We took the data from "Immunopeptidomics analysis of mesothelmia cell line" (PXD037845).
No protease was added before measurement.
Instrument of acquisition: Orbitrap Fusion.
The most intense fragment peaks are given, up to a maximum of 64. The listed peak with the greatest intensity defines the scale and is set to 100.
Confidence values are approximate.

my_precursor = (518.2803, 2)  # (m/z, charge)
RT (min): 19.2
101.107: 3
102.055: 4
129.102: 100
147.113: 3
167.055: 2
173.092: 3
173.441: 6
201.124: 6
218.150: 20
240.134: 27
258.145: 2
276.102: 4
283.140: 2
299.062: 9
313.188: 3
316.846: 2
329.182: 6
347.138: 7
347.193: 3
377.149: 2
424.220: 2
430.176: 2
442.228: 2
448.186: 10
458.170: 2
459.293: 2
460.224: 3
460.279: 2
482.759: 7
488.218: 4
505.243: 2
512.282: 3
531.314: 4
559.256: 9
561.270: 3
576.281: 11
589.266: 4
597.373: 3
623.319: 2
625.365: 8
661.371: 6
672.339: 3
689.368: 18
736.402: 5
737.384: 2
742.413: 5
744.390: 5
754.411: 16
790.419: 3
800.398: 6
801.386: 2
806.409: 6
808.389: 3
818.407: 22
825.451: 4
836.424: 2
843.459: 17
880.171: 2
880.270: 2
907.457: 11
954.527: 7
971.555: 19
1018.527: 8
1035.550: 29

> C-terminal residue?
It is alanine (A).

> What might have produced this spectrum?
KTM(ox)QALEKA, probability 0.99

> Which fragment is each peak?
218.150 y2 +KA | 347.193 y3 +E | 460.279 y4 +L | 531.314 y5 +A | 806.409 y7 +M(ox)Q | 907.457 y8 +T | 505.243 b4 | 576.281 b5 +A | 689.368 b6 +L | 818.407 b7 +E | 201.124 y2-NH3 | 329.182 y3-H2O | 742.413 y7-CH4SO | 843.459 y8-CH4SO | 313.188 b3-CH4SO | 488.218 b4-NH3 | 512.282 b5-CH4SO | 559.256 b5-NH3 | 625.365 b6-CH4SO | 672.339 b6-NH3 | 754.411 b7-CH4SO | 800.398 b7-H2O | 801.386 b7-NH3 | 101.107 a1 | 661.371 a6 | 790.419 a7 | 1035.550 prec | 347.138 int. M(ox)QA | 377.149 int. TM(ox)Q | 442.228 int. QALE | 448.186 int. TM(ox)QA | 460.224 int. M(ox)QAL | 102.055 imm. E

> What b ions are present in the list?
b4, b5, b6 and b7.